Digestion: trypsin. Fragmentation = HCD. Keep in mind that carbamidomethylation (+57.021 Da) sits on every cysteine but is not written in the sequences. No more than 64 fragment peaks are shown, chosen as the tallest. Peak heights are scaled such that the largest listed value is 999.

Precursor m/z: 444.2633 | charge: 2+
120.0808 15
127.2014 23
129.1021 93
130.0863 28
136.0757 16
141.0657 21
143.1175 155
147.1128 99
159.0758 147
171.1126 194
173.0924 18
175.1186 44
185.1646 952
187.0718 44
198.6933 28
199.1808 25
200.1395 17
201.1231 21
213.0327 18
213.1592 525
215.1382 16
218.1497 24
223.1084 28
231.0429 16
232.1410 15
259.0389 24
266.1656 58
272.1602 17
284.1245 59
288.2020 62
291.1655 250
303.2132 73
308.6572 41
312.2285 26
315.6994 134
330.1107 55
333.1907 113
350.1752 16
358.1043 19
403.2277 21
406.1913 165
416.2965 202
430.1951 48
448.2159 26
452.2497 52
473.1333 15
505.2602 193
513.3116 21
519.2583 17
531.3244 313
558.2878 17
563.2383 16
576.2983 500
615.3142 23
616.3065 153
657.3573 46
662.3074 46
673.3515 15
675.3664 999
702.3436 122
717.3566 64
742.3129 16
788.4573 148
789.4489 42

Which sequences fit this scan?
1. VLVAVDGSK: very strong, 99%

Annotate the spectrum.
y7 (675.3664), a2 (185.1646), b2 (213.1592), y6 (576.2983), y3 (291.1655), int. VA (171.1126), y5 (505.2602), y4 (406.1913), int. VA-CO (143.1175), y8 (788.4573), y1 (147.1128), y1-H2O (129.1021), y7-H2O (657.3573), y1-NH3 (130.0863), b3 (312.2285), y6-H2O (558.2878)

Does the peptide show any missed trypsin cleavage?
There are none.

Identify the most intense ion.
m/z 675.3664 = y7; the last 7 residues (VAVDGSK), charge 1+.

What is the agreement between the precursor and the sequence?
With a calculated m/z of 444.2635, the error comes to -0.4 ppm.

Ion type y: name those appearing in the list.
y1, y3, y4, y5, y6, y7 and y8.